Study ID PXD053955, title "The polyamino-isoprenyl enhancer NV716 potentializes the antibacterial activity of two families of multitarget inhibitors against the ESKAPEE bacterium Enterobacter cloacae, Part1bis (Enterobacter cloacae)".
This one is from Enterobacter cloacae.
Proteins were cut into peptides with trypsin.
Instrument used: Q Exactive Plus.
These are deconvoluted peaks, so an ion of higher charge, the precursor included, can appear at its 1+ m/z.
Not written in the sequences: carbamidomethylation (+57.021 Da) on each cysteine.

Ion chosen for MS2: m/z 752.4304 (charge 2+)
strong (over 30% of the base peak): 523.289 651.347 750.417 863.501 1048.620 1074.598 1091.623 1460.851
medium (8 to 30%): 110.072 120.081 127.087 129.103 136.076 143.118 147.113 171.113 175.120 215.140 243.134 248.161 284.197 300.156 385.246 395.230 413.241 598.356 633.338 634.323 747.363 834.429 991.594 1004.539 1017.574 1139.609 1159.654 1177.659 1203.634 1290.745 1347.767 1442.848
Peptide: no reliable match